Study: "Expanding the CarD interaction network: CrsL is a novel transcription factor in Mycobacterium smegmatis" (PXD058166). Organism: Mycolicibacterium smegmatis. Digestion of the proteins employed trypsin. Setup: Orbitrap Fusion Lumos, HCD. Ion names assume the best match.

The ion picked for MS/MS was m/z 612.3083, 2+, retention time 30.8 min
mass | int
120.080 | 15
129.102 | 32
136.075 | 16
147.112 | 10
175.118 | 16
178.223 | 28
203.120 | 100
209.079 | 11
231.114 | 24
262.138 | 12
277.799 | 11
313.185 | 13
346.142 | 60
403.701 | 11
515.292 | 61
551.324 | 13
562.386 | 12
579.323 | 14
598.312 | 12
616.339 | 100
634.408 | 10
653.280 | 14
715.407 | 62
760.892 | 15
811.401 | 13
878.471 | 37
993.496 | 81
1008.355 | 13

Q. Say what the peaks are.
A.
immonium Y	136.075
y1	175.118
a2	203.120
b2	231.114
b3	346.142
y5	515.292
y6	616.339
y7	715.407
y8	878.471
y9	993.496

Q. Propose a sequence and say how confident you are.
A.
#1 MVDYVTPSGVR [99%]

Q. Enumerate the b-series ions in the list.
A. b2 and b3.

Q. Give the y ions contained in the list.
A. y1, y5, y6, y7, y8 and y9.

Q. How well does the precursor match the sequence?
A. Error +0.4 ppm vs. calculated m/z 612.3081.